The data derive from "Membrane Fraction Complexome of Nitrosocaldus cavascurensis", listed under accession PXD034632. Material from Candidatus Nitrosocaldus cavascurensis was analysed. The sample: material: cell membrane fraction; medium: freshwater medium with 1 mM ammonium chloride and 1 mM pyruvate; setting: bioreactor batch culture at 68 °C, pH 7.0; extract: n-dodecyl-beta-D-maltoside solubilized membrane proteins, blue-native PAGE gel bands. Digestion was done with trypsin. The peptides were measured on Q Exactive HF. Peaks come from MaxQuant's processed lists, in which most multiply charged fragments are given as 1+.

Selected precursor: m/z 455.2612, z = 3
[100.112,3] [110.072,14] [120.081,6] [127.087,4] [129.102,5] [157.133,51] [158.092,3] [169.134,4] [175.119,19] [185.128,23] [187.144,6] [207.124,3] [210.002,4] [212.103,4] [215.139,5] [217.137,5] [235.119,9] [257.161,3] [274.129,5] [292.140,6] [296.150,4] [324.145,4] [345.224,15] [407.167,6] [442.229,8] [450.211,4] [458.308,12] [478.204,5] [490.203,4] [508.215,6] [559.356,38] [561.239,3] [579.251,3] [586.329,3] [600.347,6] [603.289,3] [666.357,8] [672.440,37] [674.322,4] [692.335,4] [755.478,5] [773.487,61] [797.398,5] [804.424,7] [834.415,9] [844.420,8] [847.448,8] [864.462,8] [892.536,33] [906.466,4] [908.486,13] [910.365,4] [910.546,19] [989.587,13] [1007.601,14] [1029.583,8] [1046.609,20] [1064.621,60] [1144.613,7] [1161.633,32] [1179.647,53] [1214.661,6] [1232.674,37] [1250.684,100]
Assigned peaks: H immonium = 110.072 | a2 = 157.133 | y1-NH3 = 158.092 | y1 = 175.119 | b2 = 185.128 | int TI-CO = 187.144 | int PH-CO = 207.124 | int TI = 215.139 | int PH = 235.119 | y2-NH3 = 257.161 | int GPH = 292.140 | b6 2+ = 296.150 | y3 = 345.224 | int DGPH = 407.167 | y4 = 458.308 | y5 = 559.356 | b12-H2O 2+ = 586.329 | y6 = 672.440 | b7-H2O = 674.322 | b7 = 692.335 | y7-H2O = 755.478 | y7 = 773.487 | y8-H2O = 892.536 | b9 = 906.466 | y8 = 910.546 | y9-H2O = 989.587 | y9 = 1007.601 | y10-H2O = 1046.609 | y10 = 1064.621 | y11-H2O = 1161.633 | y11 = 1179.647 | y12-H2O = 1232.674 | y12 = 1250.684
What it could be: {"LADGPHTITIAVR": 0.99}
Monoisotopic mass: 1362.7619 Da | From protein: Putative subtilase family protein (NCAV_0189, A0A2K5AP55) | Protein's organism: Candidatus Nitrosocaldus | Order not shown by the fragments: A11-V12